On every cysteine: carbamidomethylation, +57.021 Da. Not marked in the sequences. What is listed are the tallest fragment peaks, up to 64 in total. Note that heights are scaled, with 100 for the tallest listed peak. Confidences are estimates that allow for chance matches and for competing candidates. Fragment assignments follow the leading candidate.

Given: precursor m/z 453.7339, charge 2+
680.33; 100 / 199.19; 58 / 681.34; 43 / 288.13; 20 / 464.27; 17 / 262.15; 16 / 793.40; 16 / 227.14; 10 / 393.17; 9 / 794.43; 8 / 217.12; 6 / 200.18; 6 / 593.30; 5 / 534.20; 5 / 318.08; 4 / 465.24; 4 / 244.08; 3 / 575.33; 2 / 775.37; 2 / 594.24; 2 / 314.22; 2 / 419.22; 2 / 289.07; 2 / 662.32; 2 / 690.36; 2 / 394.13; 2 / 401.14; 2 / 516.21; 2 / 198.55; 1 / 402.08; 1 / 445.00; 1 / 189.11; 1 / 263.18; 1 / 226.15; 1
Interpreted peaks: 199.19: a2; 227.14: b2; 244.08: y2-H2O; 262.15: y2; 288.13: y5-H2O²⁺; 314.22: b3; 393.17: y3; 394.13: y3 iso1; 464.27: y4; 465.24: y4 iso1; 575.33: y5-H2O; 593.30: y5; 594.24: y5 iso1; 662.32: y6-H2O; 680.33: y6; 681.34: y6 iso1; 775.37: y7-H2O; 793.40: y7; 794.43: y7 iso1
Possible identities:
#1 LISEAMDK - 99%
Precursor mass error: +0.5 ppm
Explained intensity: 90%
Stretches of unproven order: D7-K8

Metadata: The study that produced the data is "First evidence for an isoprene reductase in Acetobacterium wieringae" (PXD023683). The sample: organism: enrichment culture (Acetobacterium wieringae and Comamonas sp.); material: cells; medium: H2/bicarbonate minimal medium; treatment: isoprene; time: 10 days. The sample was digested using trypsin. Run on Orbitrap Fusion Lumos, fragmented with HCD. The fragment scans are low resolution (about ±0.5 m/z).